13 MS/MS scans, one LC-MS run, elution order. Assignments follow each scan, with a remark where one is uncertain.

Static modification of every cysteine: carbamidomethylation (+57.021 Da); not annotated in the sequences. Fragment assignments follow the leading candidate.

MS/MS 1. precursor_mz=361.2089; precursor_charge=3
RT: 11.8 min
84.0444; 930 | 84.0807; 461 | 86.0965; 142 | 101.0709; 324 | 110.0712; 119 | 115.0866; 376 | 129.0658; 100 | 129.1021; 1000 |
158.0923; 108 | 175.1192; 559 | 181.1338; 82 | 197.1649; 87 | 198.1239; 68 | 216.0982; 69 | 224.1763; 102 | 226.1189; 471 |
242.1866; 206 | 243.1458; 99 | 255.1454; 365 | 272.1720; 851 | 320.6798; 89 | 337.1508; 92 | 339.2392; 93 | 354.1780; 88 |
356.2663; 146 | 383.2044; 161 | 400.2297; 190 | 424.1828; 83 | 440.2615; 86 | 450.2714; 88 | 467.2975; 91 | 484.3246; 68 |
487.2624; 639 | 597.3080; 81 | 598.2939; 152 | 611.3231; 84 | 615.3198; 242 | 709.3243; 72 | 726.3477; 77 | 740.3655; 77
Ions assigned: 175.1192 = y1 +R; 272.1720 = y2 +P; 400.2297 = y3 +Q; 487.2624 = y4 +S; 615.3198 = y5 +Q; 242.1866 = b2 +KL; 339.2392 = b3 +P; 467.2975 = b4 +Q; 158.0923 = y1-NH3; 255.1454 = y2-NH3; 383.2044 = y3-NH3; 597.3080 = y5-H2O; 598.2939 = y5-NH3; 726.3477 = y6-NH3; 224.1763 = b2-H2O; 450.2714 = b4-NH3; 198.1239 = internal PQ-CO; 216.0982 = internal QS; 226.1189 = internal PQ; 354.1780 = internal PQQ; 84.0444 = imm. Q-NH3; 84.0807 = imm. K-NH3; 86.0965 = imm. L/I; 101.0709 = imm. Q
Hits:
  KLPQQSQPR	99%

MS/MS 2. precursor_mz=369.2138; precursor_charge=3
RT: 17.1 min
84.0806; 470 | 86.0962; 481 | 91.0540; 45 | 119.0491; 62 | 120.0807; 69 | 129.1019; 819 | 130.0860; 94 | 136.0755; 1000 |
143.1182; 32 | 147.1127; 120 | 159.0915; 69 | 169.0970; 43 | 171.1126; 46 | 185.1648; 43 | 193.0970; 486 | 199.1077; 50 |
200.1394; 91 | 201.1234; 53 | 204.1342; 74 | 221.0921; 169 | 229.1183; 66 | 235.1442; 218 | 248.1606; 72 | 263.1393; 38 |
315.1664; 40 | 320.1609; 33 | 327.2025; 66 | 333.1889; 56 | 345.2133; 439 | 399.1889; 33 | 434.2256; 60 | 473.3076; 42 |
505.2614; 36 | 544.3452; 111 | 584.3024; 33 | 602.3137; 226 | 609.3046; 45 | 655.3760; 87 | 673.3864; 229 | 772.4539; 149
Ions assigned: 147.1127 = y1 +K; 248.1606 = y2 +T; 345.2133 = y3 +P; 473.3076 = y4 +K; 544.3452 = y5 +A; 673.3864 = y6 +E; 772.4539 = y7 +V; 171.1126 = b2 +LG; 129.1019 = y1-H2O; 130.0860 = y1-NH3; 327.2025 = y3-H2O; 655.3760 = y6-H2O; 143.1182 = a2; 193.0970 = internal GY-CO; 199.1077 = internal PT; 200.1394 = internal AK; 201.1234 = internal VE-CO; 221.0921 = internal GY; 229.1183 = internal VE; 235.1442 = internal YV-CO; 263.1393 = internal YV; 320.1609 = internal GYV; 84.0806 = imm. K-NH3; 86.0962 = imm. L/I; 136.0755 = imm. Y
Hits:
  LGYVEAKPTK	99%

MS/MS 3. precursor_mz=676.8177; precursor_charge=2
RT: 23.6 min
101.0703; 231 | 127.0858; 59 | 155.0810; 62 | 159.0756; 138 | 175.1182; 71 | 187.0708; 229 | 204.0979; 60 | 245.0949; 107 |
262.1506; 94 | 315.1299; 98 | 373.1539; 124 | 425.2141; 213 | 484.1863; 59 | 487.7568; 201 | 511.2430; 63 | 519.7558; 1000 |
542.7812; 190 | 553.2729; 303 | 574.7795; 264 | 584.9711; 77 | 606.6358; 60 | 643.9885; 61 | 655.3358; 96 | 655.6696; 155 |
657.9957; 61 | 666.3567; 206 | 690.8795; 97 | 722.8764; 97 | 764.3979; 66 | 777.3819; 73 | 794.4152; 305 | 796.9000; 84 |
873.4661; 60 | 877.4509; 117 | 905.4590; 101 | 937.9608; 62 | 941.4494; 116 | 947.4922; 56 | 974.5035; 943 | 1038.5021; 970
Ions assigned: 175.1182 = y1 +R; 262.1506 = y2 +S; 425.2141 = y3 +Y; 553.2729 = y4 +Q; 666.3567 = y5 +L; 794.4152 = y6 +Q; 941.4494 = y7 +M(+15.99); 1038.5021 = y8 +P; 519.7558 = y8 2+; 187.0708 = b2 +GE; 315.1299 = b3 +Q; 777.3819 = y6-NH3; 877.4509 = y7-CH4SO; 974.5035 = y8-CH4SO; 487.7568 = y8-CH4SO 2+; 511.2430 = y8-NH3 2+; 574.7795 = y9-H2O 2+; 159.0756 = a2; 245.0949 = internal PM(+15.99); 373.1539 = internal QPM(+15.99); 101.0703 = imm. Q
Hits:
  GEQPM(+15.99)QLQYSR	99%

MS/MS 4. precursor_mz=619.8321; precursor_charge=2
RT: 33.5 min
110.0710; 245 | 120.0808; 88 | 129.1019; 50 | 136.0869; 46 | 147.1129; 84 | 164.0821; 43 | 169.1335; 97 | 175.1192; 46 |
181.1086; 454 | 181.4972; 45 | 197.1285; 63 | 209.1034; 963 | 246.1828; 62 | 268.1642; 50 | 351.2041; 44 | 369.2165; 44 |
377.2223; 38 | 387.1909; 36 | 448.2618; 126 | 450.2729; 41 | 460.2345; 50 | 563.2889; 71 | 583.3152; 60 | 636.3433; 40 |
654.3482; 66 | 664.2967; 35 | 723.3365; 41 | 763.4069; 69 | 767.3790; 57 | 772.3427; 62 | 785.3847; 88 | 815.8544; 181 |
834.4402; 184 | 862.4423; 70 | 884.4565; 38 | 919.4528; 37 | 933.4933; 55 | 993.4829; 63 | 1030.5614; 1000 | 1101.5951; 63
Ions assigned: 147.1129 = y1 +K; 246.1828 = y2 +V; 377.2223 = y3 +M; 448.2618 = y4 +A; 563.2889 = y5 +D; 763.4069 = y7 +TV; 834.4402 = y8 +A; 1030.5614 = y10 +PV; 1101.5951 = y11 +A; 209.1034 = b2 +HA; 862.4423 = b9; 993.4829 = b10 +M; 129.1019 = y1-H2O; 181.1086 = a2; 169.1335 = internal PV-CO; 197.1285 = internal PV; 268.1642 = internal APV; 369.2165 = internal PVAT; 387.1909 = internal ATVD; 110.0710 = imm. H
Hits:
  HAPVATVDAMVK	99%

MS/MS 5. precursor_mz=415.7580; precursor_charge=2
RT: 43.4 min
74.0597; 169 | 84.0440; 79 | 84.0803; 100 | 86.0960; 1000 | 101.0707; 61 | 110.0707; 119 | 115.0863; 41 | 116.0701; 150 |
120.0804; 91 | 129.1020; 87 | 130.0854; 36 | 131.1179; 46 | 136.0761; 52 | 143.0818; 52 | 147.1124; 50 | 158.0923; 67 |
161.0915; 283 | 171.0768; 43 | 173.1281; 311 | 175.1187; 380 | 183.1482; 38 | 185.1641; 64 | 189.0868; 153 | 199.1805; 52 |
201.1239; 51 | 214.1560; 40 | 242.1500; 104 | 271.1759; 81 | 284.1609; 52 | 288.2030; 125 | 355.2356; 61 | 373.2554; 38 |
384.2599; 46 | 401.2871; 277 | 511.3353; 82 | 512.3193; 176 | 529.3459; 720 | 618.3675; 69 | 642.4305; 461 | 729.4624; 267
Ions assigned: 175.1187 = y1 +R; 288.2030 = y2 +L; 401.2871 = y3 +L; 529.3459 = y4 +Q; 642.4305 = y5 +I; 729.4624 = y6 +S; 189.0868 = b2 +TS; 158.0923 = y1-NH3; 271.1759 = y2-NH3; 384.2599 = y3-NH3; 511.3353 = y4-H2O; 512.3193 = y4-NH3; 171.0768 = b2-H2O; 284.1609 = b3-H2O; 74.0597 = a1; 161.0915 = a2; 173.1281 = internal SI-CO; 201.1239 = internal SI; 214.1560 = internal IQ-CO; 242.1500 = internal IQ; 355.2356 = internal IQL; 84.0440 = imm. Q-NH3; 86.0960 = imm. L/I; 101.0707 = imm. Q
Hits:
  TSIQLLR	99%

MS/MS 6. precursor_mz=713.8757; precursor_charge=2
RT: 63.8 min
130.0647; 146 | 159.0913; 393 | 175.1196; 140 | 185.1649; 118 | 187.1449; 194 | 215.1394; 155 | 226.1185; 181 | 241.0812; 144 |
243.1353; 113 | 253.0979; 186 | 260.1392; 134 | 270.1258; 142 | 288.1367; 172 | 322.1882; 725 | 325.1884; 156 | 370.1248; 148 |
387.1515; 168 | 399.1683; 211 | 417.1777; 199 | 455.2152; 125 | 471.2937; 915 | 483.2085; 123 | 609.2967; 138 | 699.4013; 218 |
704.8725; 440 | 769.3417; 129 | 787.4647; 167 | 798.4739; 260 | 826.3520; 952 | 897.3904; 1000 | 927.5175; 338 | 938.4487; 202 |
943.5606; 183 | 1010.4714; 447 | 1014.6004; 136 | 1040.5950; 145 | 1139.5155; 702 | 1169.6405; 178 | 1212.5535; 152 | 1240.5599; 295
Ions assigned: 471.2937 = y4; 699.4013 = y6 +EV; 798.4739 = y7 +V; 927.5175 = y8 +E; 1040.5950 = y9 +I; 1169.6405 = y10 +E; 387.1515 = b3 +QEE; 241.0812 = b2-NH3; 370.1248 = b3-NH3; 483.2085 = b4-NH3; 938.4487 = b8-H2O; 704.8725 = prec-H2O 2+; 325.1884 = internal VPQ
Hits:
  QEEIEVEVPQVK	99%

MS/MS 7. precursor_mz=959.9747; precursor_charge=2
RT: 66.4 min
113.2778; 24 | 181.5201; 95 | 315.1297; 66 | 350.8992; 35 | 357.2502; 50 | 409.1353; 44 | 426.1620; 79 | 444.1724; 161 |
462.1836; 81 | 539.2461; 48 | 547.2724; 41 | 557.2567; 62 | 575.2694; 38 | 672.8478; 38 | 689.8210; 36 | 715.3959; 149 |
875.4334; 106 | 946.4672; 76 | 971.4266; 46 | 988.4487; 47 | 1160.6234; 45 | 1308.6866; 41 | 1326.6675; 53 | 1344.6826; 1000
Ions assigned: 357.2502 = y3 +PLK; 715.3959 = y7; 875.4334 = y8 +C; 946.4672 = y9 +A; 1344.6826 = y13; 672.8478 = y13 2+; 462.1836 = b5; 575.2694 = b6 +I; 1326.6675 = y13-H2O; 315.1297 = b4-H2O; 444.1724 = b5-H2O; 557.2567 = b6-H2O; 547.2724 = a6
Hits:
  SSGTEIPSTLACPSSSPLK	90%

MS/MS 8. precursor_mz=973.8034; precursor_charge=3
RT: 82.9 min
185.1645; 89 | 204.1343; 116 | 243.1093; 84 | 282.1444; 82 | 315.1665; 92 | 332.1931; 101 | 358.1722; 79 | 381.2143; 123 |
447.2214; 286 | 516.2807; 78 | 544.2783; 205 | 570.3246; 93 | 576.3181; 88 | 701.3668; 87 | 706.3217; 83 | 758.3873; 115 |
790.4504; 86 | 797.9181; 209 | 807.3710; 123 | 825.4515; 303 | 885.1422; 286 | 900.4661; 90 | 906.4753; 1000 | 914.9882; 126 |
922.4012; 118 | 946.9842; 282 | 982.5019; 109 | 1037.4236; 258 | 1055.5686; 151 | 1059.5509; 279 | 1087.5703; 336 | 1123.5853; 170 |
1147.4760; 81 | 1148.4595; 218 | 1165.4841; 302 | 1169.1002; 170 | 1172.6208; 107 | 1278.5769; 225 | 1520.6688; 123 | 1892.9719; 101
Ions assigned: 204.1343 = y2 +GK; 332.1931 = y3 +Q; 447.2214 = y4 +D; 706.3217 = y6 +CV; 807.3710 = y7 +T; 922.4012 = y8 +D; 1037.4236 = y9 +D; 1165.4841 = y10 +Q; 1278.5769 = y11 +I; 1520.6688 = y13 +NQ; 570.3246 = b5; 701.3668 = b6 +M; 758.3873 = b7 +G; 1172.6208 = b11; 315.1665 = y3-NH3; 1147.4760 = y10-H2O; 1148.4595 = y10-NH3; 185.1645 = a2; 358.1722 = internal TQQ
Hits:
  VITQQMGPGFIVQNQIQDDTCVDQGK	99%

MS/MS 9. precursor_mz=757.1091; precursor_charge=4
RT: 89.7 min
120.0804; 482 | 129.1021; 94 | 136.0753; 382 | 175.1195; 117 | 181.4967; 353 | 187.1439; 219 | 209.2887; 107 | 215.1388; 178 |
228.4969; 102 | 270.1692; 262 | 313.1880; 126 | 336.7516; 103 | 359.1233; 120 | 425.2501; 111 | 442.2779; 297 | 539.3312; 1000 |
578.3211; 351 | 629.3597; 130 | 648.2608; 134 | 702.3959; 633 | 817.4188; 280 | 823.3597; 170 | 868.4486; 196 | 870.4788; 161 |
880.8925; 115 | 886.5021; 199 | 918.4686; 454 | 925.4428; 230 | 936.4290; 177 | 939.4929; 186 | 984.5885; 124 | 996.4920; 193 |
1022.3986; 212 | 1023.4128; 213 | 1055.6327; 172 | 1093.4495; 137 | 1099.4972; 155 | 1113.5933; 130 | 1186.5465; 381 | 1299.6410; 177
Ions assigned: 175.1195 = y1 +R; 442.2779 = y4 +PLG; 539.3312 = y5 +P; 270.1692 = y5 2+; 702.3959 = y6 +Y; 817.4188 = y7 +D; 918.4686 = y8 +T; 648.2608 = b7; 1022.3986 = b10 +NME; 425.2501 = y4-NH3; 936.4290 = b18-H2O 2+; 313.1880 = internal PSK; 120.0804 = imm. F; 136.0753 = imm. Y
Hits:
  SGDAAM(+15.99)VNMEPSKPMVVEAFTDYPPLGR	65%
  SGDAAMVNM(+15.99)EPSKPMVVEAFTDYPPLGR	20%
  SGDAAMVNMEPSKPM(+15.99)VVEAFTDYPPLGR	5%

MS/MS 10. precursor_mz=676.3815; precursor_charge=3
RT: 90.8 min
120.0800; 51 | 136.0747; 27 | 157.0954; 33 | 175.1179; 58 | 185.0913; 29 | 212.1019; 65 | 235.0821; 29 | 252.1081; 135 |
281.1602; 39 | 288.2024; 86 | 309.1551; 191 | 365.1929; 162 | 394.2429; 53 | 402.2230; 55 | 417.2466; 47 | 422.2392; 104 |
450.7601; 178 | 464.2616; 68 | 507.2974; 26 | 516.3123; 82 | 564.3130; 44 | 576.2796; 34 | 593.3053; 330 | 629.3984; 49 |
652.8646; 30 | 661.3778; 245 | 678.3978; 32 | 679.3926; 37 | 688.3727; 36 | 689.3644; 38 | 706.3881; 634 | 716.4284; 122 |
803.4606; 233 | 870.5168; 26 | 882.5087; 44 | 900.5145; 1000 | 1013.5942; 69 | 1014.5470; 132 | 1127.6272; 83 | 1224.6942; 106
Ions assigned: 175.1179 = y1 +R; 706.3881 = y6; 402.2230 = y7 2+ +P; 1013.5942 = y9 +LP; 507.2974 = y9 2+; 309.1551 = b5 2+; 1014.5470 = b9; 1127.6272 = b10 +L; 564.3130 = b10 2+; 1224.6942 = b11 +P; 661.3778 = b12 2+ +P; 688.3727 = y6-H2O; 689.3644 = y6-NH3; 652.8646 = b12-NH3 2+; 120.0800 = imm. F
Hits:
  REALM(+15.99)ARGILPPAVDVFR	90%

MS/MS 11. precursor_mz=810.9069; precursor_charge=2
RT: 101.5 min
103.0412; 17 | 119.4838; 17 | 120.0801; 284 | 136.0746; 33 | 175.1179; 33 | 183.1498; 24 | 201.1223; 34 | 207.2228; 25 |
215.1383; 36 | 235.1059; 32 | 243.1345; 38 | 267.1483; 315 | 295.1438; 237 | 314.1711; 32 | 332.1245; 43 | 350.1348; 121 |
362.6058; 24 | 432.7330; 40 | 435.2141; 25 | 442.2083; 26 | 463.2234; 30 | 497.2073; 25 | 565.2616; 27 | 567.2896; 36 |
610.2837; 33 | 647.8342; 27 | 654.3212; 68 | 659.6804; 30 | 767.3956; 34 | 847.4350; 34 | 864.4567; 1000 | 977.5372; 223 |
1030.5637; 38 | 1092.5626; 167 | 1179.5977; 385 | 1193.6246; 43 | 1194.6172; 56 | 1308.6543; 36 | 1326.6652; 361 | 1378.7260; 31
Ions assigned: 175.1179 = y1 +R; 567.2896 = y4 +QYT; 654.3212 = y5 +S; 767.3956 = y6 +L; 864.4567 = y7 +P; 432.7330 = y7 2+; 977.5372 = y8 +L; 1092.5626 = y9 +D; 1179.5977 = y10 +S; 1326.6652 = y11 +F; 295.1438 = b2 +FF; 442.2083 = b3 +F; 847.4350 = y7-NH3; 1308.6543 = y11-H2O; 267.1483 = a2; 201.1223 = internal LS; 235.1059 = internal FS; 332.1245 = internal FSD-H2O; 350.1348 = internal FSD; 120.0801 = imm. F; 136.0746 = imm. Y
Hits:
  FFFSDLPLSQYTR	99%

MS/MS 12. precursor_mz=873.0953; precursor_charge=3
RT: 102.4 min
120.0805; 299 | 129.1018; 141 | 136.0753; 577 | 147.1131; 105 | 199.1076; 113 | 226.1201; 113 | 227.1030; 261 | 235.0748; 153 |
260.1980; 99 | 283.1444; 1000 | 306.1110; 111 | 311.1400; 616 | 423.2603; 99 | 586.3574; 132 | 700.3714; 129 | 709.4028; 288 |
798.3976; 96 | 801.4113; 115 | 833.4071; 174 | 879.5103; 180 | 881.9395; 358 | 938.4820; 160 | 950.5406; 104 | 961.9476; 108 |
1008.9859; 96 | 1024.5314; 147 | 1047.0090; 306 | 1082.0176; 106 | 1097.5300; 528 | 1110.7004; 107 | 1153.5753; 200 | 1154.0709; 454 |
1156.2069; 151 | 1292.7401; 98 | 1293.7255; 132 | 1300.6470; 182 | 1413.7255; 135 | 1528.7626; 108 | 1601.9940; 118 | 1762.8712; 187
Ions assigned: 147.1131 = y1 +K; 260.1980 = y2 +I; 423.2603 = y3 +Y; 1024.5314 = y9; 1153.5753 = y10 +E; 1300.6470 = y11 +F; 1413.7255 = y12 +L; 1528.7626 = y13 +D; 833.4071 = y14 2+ +H; 1762.8712 = y15 +P; 881.9395 = y15 2+; 961.9476 = y16 2+ +C; 1047.0090 = y18 2+ +GL; 1097.5300 = y19 2+ +T; 1154.0709 = y20 2+ +L; 311.1400 = b2 +YF; 129.1018 = y1-H2O; 283.1444 = a2; 120.0805 = imm. F; 136.0753 = imm. Y
Hits:
  YFLTGLCPHDLFENTESGLYIK	99%
Further peaks fit a co-eluting peptide: M(+15.99)SAPQAAITKPLTILLAGIPGAHISK, charge 3, m/z 872.50; its peaks: 235.0748 = b2; 306.1110 = b3; 709.4028 = y7; 879.5103 = y9; 950.5406 = y10

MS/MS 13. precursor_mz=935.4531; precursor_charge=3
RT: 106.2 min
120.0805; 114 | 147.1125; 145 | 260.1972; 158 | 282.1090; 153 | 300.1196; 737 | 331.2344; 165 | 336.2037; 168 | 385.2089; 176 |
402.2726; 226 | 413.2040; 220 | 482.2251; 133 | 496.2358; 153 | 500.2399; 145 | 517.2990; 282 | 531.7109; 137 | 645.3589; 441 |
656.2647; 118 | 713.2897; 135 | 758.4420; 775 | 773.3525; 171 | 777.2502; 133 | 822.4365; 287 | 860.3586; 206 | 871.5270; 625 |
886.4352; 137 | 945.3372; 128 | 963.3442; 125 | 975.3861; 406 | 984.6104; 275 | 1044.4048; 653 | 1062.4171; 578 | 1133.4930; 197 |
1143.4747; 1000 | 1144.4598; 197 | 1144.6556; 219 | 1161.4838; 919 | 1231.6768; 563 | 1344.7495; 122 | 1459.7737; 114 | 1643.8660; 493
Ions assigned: 147.1125 = y1 +K; 260.1972 = y2 +L; 331.2344 = y3 +A; 402.2726 = y4 +A; 517.2990 = y5 +D; 645.3589 = y6 +Q; 758.4420 = y7 +L; 871.5270 = y8 +L; 984.6104 = y9 +L; 1144.6556 = y10 +C; 1231.6768 = y11 +S; 1344.7495 = y12 +L; 1459.7737 = y13 +D; 1643.8660 = y15 +PS; 822.4365 = y15 2+; 336.2037 = b3 +VVH; 496.2358 = b4 +C; 656.2647 = b5 +C; 713.2897 = b6 +G; 860.3586 = b7 +F; 975.3861 = b8 +D; 1062.4171 = b9 +S; 531.7109 = b9 2+; 1161.4838 = b10 +V; 1044.4048 = b9-H2O; 1143.4747 = b10-H2O; 1133.4930 = a10; 282.1090 = internal PSD-H2O; 300.1196 = internal PSD; 413.2040 = internal PSDL; 500.2399 = internal PSDLS; 120.0805 = imm. F
Hits:
  VVHCCGFDSVPSDLSCLLLQDAALK	99%

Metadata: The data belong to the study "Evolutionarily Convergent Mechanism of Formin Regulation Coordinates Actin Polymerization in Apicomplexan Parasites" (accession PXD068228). Biological source: Toxoplasma gondii ME49. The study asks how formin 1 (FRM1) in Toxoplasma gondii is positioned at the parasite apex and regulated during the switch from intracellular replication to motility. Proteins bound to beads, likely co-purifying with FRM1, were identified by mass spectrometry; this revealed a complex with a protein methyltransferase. Bead-bound proteins boiled in reducing buffer, partly separated on 12% Bis-Tris gel, Coomassie-stained, excised, reduced, alkylated, trypsin-digested in gel; 2 h C18 nanoLC on Orbitrap Eclipse, data-dependent HCD MS2. Recorded for this sample: strain: ME49; extract: in-gel tryptic digest. Peptides were produced with trypsin as the protease. Analysis was carried out on Orbitrap Eclipse.